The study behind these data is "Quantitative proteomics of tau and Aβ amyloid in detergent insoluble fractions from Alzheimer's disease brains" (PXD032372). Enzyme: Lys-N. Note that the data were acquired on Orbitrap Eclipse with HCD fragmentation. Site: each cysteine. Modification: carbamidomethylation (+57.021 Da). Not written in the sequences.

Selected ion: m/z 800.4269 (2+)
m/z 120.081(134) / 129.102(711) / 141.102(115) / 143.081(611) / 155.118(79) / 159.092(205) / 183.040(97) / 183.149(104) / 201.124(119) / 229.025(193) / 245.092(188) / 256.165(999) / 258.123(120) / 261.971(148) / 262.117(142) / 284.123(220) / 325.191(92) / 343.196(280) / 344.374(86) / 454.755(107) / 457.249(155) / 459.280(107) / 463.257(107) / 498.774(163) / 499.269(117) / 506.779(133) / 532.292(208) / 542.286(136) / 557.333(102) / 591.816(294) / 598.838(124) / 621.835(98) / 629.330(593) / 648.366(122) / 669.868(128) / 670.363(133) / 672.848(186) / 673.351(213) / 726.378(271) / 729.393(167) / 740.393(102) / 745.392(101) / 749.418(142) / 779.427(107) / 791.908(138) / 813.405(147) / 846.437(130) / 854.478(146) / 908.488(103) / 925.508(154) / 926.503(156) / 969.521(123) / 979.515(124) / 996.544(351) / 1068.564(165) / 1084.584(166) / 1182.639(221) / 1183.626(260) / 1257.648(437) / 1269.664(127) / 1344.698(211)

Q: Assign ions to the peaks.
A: {"y2 +WG": 262.117, "y5 +KAA": 532.292, "y7 +NV": 745.392, "y8 +T": 846.437, "y12": 1257.648, "y12++": 629.330, "y13 +S": 1344.698, "y13++": 672.848, "y14++ +L": 729.393, "b1 +(+43.01)-V": 143.081, "b2 +L": 256.165, "b3 +S": 343.196, "b10": 1068.564, "b11++ +K": 598.838, "b13++ +AA": 669.868, "b3-H2O": 325.191, "parent-NH3++": 791.908, "internal LS": 201.124, "internal AW": 258.123, "internal PAD": 284.123, "imm W": 159.092, "y13++ M+1": 673.351}

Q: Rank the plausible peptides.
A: (+43.01)-VLSPADKTNVKAAWG
Est. probability: 90%

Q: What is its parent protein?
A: Hemoglobin subunit alpha (HBA1, P69905), residues 2 to 16.

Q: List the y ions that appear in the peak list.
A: y2, y5, y7, y8, y12, y13 and y14.

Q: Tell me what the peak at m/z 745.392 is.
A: m/z 745.392 is identified as y7, representing the last 7 residues (NVKAAWG), charge 1+.